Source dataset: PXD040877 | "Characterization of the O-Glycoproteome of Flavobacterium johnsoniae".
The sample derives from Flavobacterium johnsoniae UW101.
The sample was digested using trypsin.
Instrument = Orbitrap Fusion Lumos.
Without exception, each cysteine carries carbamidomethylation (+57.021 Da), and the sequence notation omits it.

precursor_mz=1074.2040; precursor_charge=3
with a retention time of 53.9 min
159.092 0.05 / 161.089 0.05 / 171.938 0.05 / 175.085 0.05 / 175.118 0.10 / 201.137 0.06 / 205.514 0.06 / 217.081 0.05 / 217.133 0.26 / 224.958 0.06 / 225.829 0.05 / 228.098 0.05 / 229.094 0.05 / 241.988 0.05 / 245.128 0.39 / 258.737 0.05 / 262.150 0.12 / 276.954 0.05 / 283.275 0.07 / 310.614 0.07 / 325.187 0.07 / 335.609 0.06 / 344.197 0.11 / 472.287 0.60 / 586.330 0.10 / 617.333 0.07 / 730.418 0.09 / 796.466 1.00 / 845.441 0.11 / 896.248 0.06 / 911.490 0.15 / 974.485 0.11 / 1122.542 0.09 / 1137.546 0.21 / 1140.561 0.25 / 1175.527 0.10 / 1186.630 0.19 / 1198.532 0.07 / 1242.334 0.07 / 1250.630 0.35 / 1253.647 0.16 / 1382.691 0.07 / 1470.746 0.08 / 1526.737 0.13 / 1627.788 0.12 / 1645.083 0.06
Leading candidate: KM[+15.9949]VELLDEYIPFVTGSEINDDPLNPISR - confident
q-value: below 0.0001 | Protein match: Mg-chelatase subunit ChlI-like protein (Fjoh_4336, A5FBS5) | Observed mass: 3219.590 Da
Annotation: y(1) 175.118 | y(2) 262.150 | y(4) 472.287 | y(5) 586.330 | y(7) 796.466 | y(8) 911.490 | y(10) 1140.561 | y(11) 1253.647 | y(12) 1382.691 | y(14) 1526.737 | y(15) 1627.788 | b(5) 617.333 | b(6) 730.418 | b(7) 845.441 | b(8) 974.485 | b(9) 1137.546 | b(10) 1250.630 | y(10)-H2O 1122.542 | b(10)-CH4SO 1186.630 | internal SE 217.081 | internal PF-CO 217.133 | internal PF 245.128 | internal PLN 325.187 | internal PFV 344.197